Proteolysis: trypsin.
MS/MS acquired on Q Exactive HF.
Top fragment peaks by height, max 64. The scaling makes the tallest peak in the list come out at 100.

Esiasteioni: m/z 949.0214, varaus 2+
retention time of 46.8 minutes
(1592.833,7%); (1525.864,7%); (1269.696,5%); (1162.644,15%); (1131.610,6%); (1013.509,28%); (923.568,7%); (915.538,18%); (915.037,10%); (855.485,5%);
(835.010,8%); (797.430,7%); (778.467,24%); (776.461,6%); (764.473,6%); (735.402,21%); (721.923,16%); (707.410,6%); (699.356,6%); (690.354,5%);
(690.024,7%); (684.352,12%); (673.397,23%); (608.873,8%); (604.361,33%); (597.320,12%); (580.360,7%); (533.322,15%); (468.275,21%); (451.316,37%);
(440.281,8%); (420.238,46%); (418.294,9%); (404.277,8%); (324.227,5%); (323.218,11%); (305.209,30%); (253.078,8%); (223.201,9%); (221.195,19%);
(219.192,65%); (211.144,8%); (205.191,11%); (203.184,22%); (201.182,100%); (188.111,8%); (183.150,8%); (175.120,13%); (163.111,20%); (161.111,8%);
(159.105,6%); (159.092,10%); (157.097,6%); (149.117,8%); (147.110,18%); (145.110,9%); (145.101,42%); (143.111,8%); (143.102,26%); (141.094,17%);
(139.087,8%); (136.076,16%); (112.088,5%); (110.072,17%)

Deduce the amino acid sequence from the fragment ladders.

Precursor m/z 949.0214 at 2+ works out to 1896.028 Da neutral mass.

With water plus a proton (19.018) as the starting point, the y ladder from the C-terminus reads:
y1 451.316: +432.298 = K(+304.21)
y2 580.360: +129.044 = E
y 1162.644: +582.284 = an unassigned stretch
Gap from the last y ion to MH+: 734.39 = an unassigned stretch

With a proton (1.007) as the starting point, the b ladder from the N-terminus reads:
b1 420.238: +419.231 = D with the terminal +304.21
b2 533.322: +113.084 = L/I
b3 604.361: +71.039 = A
b4 735.402: +131.041 = M
b 1131.610: +396.208 = an unassigned stretch
End of the b ladder to MH+ - H2O: 747.41 = an unassigned stretch

Across the two ladders, b 1131.610 to the complement of y 580.360: 186.07 = W

So far the sequence reads [+304.2054]-DLAM<gap 396.208>WEK[+304.2054], with masses in place of the unread parts. Leu and Ile weigh the same, so both are written L.

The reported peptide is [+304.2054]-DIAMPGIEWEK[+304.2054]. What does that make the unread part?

PGIE weighs 396.201, for the gap of 396.208.
Its calculated mass is 1896.028 Da, and the precursor gives 1896.028.

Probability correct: 0.99
Ions assigned:
b1	420.238
y1	451.316
b3	604.361
b4	735.402
y7	1162.644
b2	533.322
imm W	159.092
y2	580.360
a4	707.410
b8	1131.610